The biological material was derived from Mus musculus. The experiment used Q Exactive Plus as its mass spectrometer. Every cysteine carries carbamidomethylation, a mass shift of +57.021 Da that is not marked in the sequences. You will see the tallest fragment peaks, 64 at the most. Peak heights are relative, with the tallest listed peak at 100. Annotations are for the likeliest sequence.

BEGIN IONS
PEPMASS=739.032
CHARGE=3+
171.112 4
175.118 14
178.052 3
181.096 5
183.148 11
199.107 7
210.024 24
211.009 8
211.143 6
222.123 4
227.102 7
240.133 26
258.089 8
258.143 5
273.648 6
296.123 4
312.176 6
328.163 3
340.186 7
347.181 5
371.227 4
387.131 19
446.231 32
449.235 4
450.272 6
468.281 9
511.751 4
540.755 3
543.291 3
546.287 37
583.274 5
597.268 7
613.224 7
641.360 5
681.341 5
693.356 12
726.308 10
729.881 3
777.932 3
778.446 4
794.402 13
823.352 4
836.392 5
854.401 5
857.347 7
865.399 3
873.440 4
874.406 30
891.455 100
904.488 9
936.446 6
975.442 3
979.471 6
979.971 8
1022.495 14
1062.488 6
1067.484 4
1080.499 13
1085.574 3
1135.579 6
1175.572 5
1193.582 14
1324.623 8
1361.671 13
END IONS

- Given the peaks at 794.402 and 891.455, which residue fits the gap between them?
  The gap equals 97.053 and corresponds to proline (P), which has a residue mass of 97.053.

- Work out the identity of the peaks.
  171.112 = int(PT-CO); 175.118 = y1; 181.096 = int(PT-H2O); 183.148 = int(PL-CO); 199.107 = int(PT); 211.143 = int(PL); 227.102 = int(EP); 240.133 = b2-H2O; 258.089 = int(PC); 258.143 = b2; 273.648 = y4++; 312.176 = y2; 340.186 = int(PEL); 347.181 = y5++; 387.131 = int(PCE); 446.231 = y7++; 449.235 = y3; 450.272 = b4-H2O; 468.281 = b4; 511.751 = y8++; 540.755 = b9++; 546.287 = y4; 597.268 = int(PLPCE); 613.224 = int(PCEPE); 681.341 = y11++; 693.356 = y5; 726.308 = int(PCEPEL); 794.402 = y6; 836.392 = b7-H2O; 854.401 = b7; 865.399 = y14-H2O++; 873.440 = y7-H2O; 874.406 = y14++; 891.455 = y7; 979.471 = y16++; 979.971 = y16++ isotope; 1022.495 = y8; 1062.488 = b9-H2O; 1080.499 = b9; 1135.579 = y9; 1175.572 = b10-H2O; 1193.582 = b10; 1324.623 = b11; 1361.671 = y11

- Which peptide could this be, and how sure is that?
  EKPLPCEPELMPTFPHHR [99%]

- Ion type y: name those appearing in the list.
  y1, y2, y3, y4, y5, y6, y7, y8, y9, y11, y14 and y16.

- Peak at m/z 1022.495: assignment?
  m/z 1022.495 is identified as y8, representing the last 8 residues (MPTFPHHR), charge 1+.

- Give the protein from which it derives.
  Cyclin-dependent kinase 10 (Cdk10, Q3UMM4), residues 325 to 342.